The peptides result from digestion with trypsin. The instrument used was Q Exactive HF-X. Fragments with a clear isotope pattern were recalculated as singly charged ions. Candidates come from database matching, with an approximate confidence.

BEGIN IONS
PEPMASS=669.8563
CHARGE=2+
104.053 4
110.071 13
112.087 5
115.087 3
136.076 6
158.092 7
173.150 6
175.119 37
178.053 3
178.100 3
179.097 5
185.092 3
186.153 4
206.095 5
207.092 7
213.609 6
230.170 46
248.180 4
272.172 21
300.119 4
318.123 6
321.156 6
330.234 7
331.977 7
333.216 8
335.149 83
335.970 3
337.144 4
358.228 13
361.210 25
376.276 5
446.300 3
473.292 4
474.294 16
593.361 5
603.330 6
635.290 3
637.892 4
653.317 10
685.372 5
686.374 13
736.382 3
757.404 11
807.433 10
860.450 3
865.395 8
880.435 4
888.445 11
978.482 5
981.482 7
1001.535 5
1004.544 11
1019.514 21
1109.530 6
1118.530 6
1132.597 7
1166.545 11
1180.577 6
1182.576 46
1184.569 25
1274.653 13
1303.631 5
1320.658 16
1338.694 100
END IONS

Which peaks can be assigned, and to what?
m/z 175.119: y1 +R
m/z 736.382: y6
m/z 880.435: y8 +GS
m/z 981.482: y9 +T
m/z 358.228: b1 +[TMT6plex]-Q
m/z 603.330: b4 +TGS
m/z 757.404: b6 +PG
m/z 888.445: b7 +M
m/z 1001.535: b8 +I
m/z 158.092: y1-NH3
m/z 321.156: y2-NH3
m/z 330.234: a1
m/z 860.450: a7
m/z 104.053: imm(M)
m/z 112.087: imm(R-NH3)
m/z 136.076: imm(Y)
m/z 230.170: cleaved tag

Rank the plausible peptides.
[TMT6plex]-QTGSPGMIYR - confident, 99%

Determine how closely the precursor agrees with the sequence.
Since the calculated m/z is 669.8555, the error works out to +1.2 ppm.

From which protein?
Isoform 2 of Voltage-gated potassium channel subunit beta-2 (KCNAB2, Q13303-2), residues 17 to 26.

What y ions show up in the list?
y1, y6, y8 and y9.

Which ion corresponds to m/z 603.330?
m/z 603.330 represents b4, namely the first 4 residues (QTGS), charge 1+.